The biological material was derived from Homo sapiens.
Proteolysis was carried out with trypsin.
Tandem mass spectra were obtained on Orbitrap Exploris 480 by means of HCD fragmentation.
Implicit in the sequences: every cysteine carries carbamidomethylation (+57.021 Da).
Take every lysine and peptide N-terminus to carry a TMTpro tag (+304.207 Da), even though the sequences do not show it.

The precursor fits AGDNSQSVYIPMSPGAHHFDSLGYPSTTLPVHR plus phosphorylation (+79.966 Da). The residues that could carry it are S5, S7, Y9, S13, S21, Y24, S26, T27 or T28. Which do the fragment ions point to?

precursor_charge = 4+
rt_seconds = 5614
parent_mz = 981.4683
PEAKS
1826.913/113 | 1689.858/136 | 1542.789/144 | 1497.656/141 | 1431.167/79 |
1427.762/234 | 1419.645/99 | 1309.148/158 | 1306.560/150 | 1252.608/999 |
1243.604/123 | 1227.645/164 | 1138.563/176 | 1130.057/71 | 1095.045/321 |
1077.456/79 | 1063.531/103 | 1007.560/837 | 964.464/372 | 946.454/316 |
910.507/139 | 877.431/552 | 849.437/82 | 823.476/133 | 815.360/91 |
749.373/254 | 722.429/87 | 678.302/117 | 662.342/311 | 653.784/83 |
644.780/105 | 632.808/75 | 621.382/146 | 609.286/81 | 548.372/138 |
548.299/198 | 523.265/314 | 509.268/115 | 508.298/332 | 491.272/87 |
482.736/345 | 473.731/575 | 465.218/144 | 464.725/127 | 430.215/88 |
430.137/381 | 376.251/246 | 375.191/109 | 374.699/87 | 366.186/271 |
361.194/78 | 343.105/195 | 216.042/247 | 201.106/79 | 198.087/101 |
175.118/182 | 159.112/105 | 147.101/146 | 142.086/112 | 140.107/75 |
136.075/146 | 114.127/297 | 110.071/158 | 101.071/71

The observation of b7 at 964.464 and b8 at 1063.531 is consistent with Y9 and inconsistent with S7. Agreement with b5 at 749.373, b6 at 877.431 and b7 at 964.464 is found for Y9 but not for S5. Y9, not S13, is consistent with y21 2+ at 1138.563, y23 2+ at 1252.608 and y24 2+ at 1309.148. site: Y9 | peptide: AGDNSQSVY(+79.97)IPMSPGAHHFDSLGYPSTTLPVHR.

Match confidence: 0.99
Explained peaks: 175.118 y1, 508.298 y4, 621.382 y5, 722.429 y6, 823.476 y7, 910.507 y8, 1007.560 y9, 1227.645 y11, 1427.762 y13, 1542.789 y14, 1689.858 y15, 1826.913 y16, 1095.045 y20 2+, 1138.563 y21 2+, 1252.608 y23 2+, 1309.148 y24 2+, 376.251 b1, 548.299 b3, 662.342 b4, 749.373 b5, 877.431 b6, 964.464 b7, 1063.531 b8, 1306.560 b9, 1419.645 b10, 491.272 y4-NH3, 1130.057 y21-NH3 2+, 1243.604 y23-H2O 2+, 946.454 b7-H2O, 849.437 a6, 343.105 int. VY(+79.97), 430.137 int. SVY(+79.97), 101.071 imm. Q, 110.071 imm. H, 136.075 imm. Y, 216.042 imm. Y(ph)